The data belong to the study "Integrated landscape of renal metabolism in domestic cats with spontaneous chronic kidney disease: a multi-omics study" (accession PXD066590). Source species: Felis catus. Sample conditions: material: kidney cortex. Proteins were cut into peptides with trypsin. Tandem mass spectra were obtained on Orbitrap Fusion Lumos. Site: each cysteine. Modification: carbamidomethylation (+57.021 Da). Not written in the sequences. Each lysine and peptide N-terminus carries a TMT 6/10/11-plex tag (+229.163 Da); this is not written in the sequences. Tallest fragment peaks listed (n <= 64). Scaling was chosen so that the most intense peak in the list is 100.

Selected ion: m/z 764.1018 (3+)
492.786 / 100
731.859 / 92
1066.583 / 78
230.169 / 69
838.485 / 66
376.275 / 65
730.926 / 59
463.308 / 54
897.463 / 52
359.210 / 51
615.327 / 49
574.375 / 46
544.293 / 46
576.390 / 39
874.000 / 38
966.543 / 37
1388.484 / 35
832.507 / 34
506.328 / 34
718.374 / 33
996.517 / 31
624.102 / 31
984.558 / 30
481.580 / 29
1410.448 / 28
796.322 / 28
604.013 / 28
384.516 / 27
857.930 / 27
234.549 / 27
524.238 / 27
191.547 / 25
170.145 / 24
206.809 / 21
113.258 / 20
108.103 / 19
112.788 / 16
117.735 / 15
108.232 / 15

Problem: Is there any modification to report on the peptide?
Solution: No, nothing to report.

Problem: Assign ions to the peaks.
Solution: 376.275 = y1, 574.375 = y3, 506.328 = y7^2, 838.485 = y14^2, 874.000 = y15^2, 966.543 = y17^2, 359.210 = b1, 544.293 = b3, 615.327 = b4, 897.463 = b7, 996.517 = b8, 718.374 = b12^2, 230.169 = whole tag

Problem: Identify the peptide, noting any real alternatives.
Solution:
#1 EANAPGQVPGERPLAPTK (almost certain, 99%)

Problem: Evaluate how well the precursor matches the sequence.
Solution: Error -0.5 ppm vs. calculated m/z 764.1022.

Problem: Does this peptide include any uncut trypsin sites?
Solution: It has none.

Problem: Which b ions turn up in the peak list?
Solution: b1, b3, b4, b7, b8 and b12.

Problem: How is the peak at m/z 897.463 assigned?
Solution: m/z 897.463 is identified as b7, representing the first 7 residues (EANAPGQ), charge 1+.